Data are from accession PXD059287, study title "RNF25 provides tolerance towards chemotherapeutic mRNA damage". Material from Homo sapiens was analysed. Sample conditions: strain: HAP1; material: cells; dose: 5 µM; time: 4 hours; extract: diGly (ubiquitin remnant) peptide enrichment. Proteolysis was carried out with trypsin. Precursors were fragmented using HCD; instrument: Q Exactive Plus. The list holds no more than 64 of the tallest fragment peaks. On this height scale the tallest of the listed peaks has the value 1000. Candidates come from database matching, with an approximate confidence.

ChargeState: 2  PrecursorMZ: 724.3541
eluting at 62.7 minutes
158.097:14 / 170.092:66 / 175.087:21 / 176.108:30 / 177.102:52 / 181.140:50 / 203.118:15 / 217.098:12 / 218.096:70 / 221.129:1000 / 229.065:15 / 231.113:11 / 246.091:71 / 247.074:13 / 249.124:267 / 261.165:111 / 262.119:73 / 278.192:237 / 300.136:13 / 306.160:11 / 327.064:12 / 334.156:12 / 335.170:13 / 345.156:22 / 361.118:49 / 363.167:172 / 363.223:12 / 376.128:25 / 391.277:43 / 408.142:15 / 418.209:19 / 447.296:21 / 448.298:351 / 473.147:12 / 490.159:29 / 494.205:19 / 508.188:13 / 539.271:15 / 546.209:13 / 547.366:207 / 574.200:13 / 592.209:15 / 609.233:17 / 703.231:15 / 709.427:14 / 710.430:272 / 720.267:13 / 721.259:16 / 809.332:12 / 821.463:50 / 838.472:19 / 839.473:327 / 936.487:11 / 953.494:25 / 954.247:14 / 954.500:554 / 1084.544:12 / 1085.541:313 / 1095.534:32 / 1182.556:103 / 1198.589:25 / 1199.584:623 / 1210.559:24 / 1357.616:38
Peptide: TFNMDEYVGLPR(+6.02)
Conf.: 0.99
Not ruled out: none close
Modifications: a heavy SILAC label on R12
Formula: C58[13C]6H96N16O20S
Calculated mass: 1446.6909 Da
Mass error: +1.9 ppm
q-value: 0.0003
Ions assigned:
181.140,y1
278.192,y2
391.277,y3
448.298,y4
547.366,y5
710.430,y6
839.473,y7
954.500,y8
1085.541,y9
1199.584,y10
249.124,b2
363.167,b3
494.205,b4
609.233,b5
261.165,y2-NH3
821.463,y7-H2O
936.487,y8-H2O
1182.556,y10-NH3
231.113,b2-H2O
345.156,b3-H2O
592.209,b5-NH3
720.267,b6-H2O
221.129,a2
335.170,a3
218.096,NM-CO internal
246.091,NM internal
247.074,MD internal
262.119,FN internal
361.118,NMD internal
408.142,DEY internal
490.159,NMDE internal
508.188,FNMD internal